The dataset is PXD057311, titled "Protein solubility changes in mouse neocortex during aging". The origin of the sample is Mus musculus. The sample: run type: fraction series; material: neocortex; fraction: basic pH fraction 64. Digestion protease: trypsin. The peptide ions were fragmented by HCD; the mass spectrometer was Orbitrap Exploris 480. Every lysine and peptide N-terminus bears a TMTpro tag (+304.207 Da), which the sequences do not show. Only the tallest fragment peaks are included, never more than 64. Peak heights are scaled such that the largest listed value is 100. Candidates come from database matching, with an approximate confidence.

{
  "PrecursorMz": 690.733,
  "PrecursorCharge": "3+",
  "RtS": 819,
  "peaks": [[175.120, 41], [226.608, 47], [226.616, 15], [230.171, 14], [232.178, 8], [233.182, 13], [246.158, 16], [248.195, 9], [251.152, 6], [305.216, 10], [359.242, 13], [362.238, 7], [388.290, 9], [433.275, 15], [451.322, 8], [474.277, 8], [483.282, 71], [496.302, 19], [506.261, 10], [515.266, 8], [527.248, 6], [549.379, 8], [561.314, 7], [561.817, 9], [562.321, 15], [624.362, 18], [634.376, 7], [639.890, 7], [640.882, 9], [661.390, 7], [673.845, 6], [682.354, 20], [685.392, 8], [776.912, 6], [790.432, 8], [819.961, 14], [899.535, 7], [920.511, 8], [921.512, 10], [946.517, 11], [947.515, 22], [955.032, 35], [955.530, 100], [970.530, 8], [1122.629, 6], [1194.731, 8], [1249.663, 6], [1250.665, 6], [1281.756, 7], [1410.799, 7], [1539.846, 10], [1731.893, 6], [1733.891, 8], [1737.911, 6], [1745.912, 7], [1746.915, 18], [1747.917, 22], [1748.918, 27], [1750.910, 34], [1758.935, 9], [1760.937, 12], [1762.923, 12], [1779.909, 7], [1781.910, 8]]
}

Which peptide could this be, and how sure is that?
{"QVEESHKQHLAR": 0.98}

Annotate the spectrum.
y1 (175.120), y2 (246.158), intact tag (305.216), y3 (359.242), b1 (433.275), y4 (496.302), y5 (624.362), y8^2+ (640.882), b3 (661.390), b4 (790.432)